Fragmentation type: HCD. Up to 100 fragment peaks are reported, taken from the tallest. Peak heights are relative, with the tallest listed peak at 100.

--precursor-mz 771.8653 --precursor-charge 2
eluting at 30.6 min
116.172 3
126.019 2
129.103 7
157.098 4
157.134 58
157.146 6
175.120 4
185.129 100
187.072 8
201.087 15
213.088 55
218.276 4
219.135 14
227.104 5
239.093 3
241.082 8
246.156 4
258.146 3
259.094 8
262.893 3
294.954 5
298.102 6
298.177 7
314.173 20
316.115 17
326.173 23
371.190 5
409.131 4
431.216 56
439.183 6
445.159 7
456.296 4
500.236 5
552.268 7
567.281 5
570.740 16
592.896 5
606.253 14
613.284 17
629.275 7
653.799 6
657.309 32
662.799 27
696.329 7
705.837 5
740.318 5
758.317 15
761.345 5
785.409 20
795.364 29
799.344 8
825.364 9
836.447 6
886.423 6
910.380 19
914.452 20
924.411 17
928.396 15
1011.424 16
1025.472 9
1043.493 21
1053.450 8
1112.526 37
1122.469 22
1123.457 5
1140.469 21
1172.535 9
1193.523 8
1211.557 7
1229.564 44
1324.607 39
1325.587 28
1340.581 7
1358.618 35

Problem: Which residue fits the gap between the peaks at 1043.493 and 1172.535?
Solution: Observed difference: 129.042. Matching residue: glutamate (E). Residue mass: 129.043.

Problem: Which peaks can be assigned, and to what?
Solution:
mz,ion
219.135,y2 +IS
431.216,y4 +PD
657.309,y6 +PE
785.409,y7 +K
914.452,y8 +E
1043.493,y9 +E
1172.535,y10 +E
1229.564,y11 +G
1358.618,y12 +E
185.129,b2 +LA
314.173,b3 +E
371.190,b4 +G
500.236,b5 +E
629.275,b6 +E
758.317,b7 +E
886.423,b8 +K
1112.526,b10 +PE
1324.607,b12 +PD
662.799,b12++
1025.472,y9-H2O
1211.557,y11-H2O
1340.581,y12-H2O
740.318,b7-H2O
653.799,b12-H2O++
157.134,a2
187.072,EG internal
201.087,AE internal
213.088,PD internal
227.104,PE internal
241.082,EE-H2O internal
258.146,EK internal
259.094,EE internal
298.102,EGE-H2O internal
316.115,EGE internal
326.173,PDI internal
439.183,PEPD internal
445.159,EGEE internal
552.268,PEPDI internal

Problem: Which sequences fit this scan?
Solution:
  LAEGEEEKPEPDIS	99%

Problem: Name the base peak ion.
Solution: What appears at m/z 185.129 is b2, namely the first 2 residues (LA), charge 1+.

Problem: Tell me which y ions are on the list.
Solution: y2, y4, y6, y7, y8, y9, y10, y11 and y12.

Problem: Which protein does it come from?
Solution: Heterochromatin protein 1-binding protein 3 (HP1BP3, Q5SSJ5), residues 57 to 70.

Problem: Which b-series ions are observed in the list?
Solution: b2, b3, b4, b5, b6, b7, b8, b10 and b12.